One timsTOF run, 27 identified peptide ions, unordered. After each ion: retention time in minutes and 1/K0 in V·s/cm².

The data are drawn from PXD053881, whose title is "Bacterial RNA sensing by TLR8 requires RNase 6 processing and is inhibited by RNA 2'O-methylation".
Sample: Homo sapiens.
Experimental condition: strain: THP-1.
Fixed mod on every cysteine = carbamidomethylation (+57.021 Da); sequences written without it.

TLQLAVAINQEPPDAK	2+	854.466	62.1	1.124
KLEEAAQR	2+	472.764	6.6	0.815
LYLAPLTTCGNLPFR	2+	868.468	82.2	1.103
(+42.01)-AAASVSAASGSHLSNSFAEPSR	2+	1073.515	53.2	1.299
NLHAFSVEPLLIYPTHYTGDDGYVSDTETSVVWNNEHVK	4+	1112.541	82.4	1.126
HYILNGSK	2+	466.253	8.1	0.840
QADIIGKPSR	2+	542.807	10.0	0.876
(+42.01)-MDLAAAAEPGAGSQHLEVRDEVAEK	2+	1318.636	64.2	1.393
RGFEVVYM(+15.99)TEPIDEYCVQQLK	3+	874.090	70.6	0.965
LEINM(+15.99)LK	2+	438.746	14.9	0.783
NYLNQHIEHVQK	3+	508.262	16.0	0.784
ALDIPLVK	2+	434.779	60.2	0.774
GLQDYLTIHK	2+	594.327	52.1	0.923
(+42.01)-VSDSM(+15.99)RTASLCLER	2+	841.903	43.4	1.049
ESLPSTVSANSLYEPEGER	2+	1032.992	58.0	1.138
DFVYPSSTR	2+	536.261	32.0	0.848
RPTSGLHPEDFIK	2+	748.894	63.4	1.034
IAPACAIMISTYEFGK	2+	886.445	80.5	1.103
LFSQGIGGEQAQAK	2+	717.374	30.5	0.994
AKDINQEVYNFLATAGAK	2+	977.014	77.7	1.168
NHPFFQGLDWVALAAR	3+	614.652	85.0	0.893
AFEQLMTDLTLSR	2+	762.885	82.6	1.038
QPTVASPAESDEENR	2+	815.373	15.3	1.004
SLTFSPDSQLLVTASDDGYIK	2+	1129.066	82.2	1.260
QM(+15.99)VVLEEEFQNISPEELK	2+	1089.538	78.0	1.237
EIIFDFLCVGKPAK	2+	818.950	82.4	1.100
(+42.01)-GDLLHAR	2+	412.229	16.1	0.751